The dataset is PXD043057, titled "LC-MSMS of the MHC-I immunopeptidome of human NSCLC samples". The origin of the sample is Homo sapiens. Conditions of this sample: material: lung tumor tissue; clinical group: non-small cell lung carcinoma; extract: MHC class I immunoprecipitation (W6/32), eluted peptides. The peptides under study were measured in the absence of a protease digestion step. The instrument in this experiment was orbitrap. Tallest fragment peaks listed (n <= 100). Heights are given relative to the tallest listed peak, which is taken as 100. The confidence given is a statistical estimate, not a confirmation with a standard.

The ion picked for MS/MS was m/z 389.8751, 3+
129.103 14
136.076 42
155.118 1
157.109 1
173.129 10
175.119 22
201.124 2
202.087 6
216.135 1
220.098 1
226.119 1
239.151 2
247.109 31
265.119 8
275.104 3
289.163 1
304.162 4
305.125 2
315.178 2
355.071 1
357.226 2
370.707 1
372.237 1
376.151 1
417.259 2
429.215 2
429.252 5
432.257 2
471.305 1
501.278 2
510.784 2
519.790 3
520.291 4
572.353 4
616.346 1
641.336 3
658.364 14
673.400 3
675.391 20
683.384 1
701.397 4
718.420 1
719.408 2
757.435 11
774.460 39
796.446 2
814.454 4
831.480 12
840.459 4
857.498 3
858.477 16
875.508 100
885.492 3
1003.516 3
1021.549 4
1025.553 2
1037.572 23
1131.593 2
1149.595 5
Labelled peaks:
175.119,y1 +R
304.162,y2 +E
432.257,y3 +K
675.391,y5 +RS
774.460,y6 +V
875.508,y7 +T
519.790,y8++ +Y
157.109,y1-H2O
501.278,y4-H2O
658.364,y5-NH3
757.435,y6-NH3
857.498,y7-H2O
858.477,y7-NH3
429.252,y7-H2O++
1021.549,y8-NH3
510.784,y8-H2O++
275.104,b2-H2O
376.151,b3-H2O
265.119,a2
173.129,internal TV-CO
201.124,internal TV
216.135,internal SK
357.226,internal TVR
372.237,internal RSK
471.305,internal VRSK
520.291,internal YTVR
136.076,immonium Y
Proposed sequence: EYTVRSKER
Confidence: 0.99
Formula: C49H82N16O17; Precursor error: -0.8 ppm; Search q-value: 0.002; Species: Homo sapiens; Measured neutral mass: 1166.603 Da; Order taken from the database: R5-S6